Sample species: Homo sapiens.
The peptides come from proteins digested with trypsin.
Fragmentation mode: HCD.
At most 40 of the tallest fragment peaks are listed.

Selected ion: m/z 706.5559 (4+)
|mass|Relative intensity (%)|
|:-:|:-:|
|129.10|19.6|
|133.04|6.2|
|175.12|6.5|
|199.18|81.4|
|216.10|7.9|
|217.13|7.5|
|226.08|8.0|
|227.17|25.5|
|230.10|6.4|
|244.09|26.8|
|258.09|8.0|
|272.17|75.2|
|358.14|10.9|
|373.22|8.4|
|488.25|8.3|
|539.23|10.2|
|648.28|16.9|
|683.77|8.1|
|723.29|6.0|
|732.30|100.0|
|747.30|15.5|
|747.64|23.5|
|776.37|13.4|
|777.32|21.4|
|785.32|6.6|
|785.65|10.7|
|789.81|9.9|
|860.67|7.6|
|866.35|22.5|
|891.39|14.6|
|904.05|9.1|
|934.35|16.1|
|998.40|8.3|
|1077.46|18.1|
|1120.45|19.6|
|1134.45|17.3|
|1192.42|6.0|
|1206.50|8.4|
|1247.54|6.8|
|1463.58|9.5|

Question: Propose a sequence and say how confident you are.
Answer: LLNENPFKC[Carbamidomethyl]EDPC[Carbamidomethyl]EGEN[Deamidated]KC[Carbamidomethyl]SEPR - 0.99

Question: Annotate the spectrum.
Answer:
175.12: y1
272.17: y2
488.25: y4
648.28: y5
776.37: y6
1077.46: y9
539.23: y9²⁺
1206.50: y10
683.77: y11²⁺
1463.58: y12
732.30: y12²⁺
789.81: y13²⁺
934.35: y15²⁺
998.40: y16²⁺
1120.45: y18²⁺
747.30: y18³⁺
785.32: y19³⁺
866.35: y21³⁺
904.05: y22³⁺
227.17: b2
723.29: y12-H2O²⁺
199.18: a2
216.10: int. NE-CO
226.08: int. NE-H2O
230.10: int. PC[Carbamidomethyl]-CO
244.09: int. NE
258.09: int. PC[Carbamidomethyl]
358.14: int. NEN
373.22: int. PFK
777.32: int. PFKC[Carbamidomethyl]ED
133.04: imm. C(cam)
747.64: y18³⁺+i
785.65: y19³⁺+i